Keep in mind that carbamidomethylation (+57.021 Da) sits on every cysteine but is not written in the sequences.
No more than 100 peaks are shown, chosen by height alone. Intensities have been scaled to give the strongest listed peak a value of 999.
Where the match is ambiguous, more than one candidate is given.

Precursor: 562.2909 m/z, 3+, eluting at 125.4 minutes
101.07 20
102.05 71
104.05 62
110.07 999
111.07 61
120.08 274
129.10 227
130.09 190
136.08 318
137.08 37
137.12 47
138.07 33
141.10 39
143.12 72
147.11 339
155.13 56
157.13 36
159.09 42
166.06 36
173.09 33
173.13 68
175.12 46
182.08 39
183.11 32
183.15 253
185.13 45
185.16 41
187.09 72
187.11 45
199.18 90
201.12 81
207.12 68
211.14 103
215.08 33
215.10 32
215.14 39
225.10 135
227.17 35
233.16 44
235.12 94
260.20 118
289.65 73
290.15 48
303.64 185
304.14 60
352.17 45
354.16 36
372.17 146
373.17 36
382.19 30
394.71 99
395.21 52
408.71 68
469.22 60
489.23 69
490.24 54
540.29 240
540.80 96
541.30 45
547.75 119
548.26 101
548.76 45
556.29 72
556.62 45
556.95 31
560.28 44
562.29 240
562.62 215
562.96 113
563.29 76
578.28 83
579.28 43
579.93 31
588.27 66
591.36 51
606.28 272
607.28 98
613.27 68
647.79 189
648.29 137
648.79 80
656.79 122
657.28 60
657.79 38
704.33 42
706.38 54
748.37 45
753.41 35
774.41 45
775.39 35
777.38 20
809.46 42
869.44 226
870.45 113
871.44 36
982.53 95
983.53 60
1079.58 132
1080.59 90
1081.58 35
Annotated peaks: immonium H 110.07 | y1 147.11 | immonium Y 136.08 | immonium F 120.08 | b5 606.28 | internal PL-28 183.15 | y9^2 540.29 | parent^3 562.29 | y1-18 129.10 | y7 869.44 | parent^3+i 562.62 | y1-17 130.09 | b11-18^2 647.79 | b5^2 303.64 | b3 372.17 | b11-18^2+i 648.29 | b2 225.10 | y9 1079.58 | b11^2 656.79 | b9^2 547.75 | y2 260.20 | parent^3+2i 562.96 | y7+i 870.45 | internal PL 211.14 | b9^2+i 548.26 | b5+i 607.28 | y9^2+i 540.80 | y8 982.53 | y9+i 1080.59 | internal LL-28 199.18 | a5 578.28 | internal SL 201.12 | b11-18^2+2i 648.79 | parent^3+3i 563.29 | parent-18^3 556.29 | internal PLYN[Deamidated] 489.23 | internal SL-28 173.13 | b7^2 408.71 | b10^2 613.27 | b5-18 588.27 | immonium M 104.05 | immonium H+i 111.07 | b4 469.22 | b5^2+i 304.14 | y8+i 983.53 | y6 706.38 | y5 591.36 | y9^2+2i 541.30 | b6^2 352.17 | y13^2 774.41 | b9^2+2i 548.76 | parent-18^3+i 556.62 | a5+i 579.28 | b12-18^2 704.33 | immonium Y+i 137.08 | b3-18 354.16 | b3+i 373.17 | internal LL 227.17 | internal SL-18 183.11 | parent-18^3+2i 556.95 | internal FPH 382.19
Candidate: HSFPHPLYN[Deamidated]MSLLK - secure
Formula: C79H117N19O20S
Theoretical neutral mass: 1683.8443 Da
Precursor error: +3.9 ppm
Explained intensity: 81%
Bonds covered: 13 of 13
Organism: Homo sapiens
Observed mass: 1683.851 Da
Residues whose order the peaks leave open: none

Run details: The biological material was derived from Homo sapiens. Sample conditions: material: prostate tissue (FFPE radical prostatectomy); extract: whole cell protein extract, SAX fractionated; method: Super-SILAC spike-in reference, Q Exactive. Ion dissociation was performed by HCD.